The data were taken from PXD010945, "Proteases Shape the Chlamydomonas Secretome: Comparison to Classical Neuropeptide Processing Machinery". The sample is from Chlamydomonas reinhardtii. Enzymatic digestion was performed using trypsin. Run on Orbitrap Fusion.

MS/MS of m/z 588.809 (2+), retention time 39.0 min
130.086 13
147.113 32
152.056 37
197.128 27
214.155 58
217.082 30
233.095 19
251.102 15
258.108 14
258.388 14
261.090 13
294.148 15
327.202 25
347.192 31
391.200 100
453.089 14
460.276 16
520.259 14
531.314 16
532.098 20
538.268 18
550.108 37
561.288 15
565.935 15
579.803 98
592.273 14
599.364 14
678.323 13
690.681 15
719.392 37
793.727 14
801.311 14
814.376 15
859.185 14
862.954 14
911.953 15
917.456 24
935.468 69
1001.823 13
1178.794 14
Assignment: QISESTAIAEK
Est. probability: 0.99
Elemental formula: C49H85N13O20
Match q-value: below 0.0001
Fragment annotation: 147.113 = y1, 347.192 = y3, 460.276 = y4, 531.314 = y5, 719.392 = y7, 935.468 = y9, 130.086 = y1-NH3, 917.456 = y9-H2O, 214.155 = a2, 579.803 = prec-H2O(2+)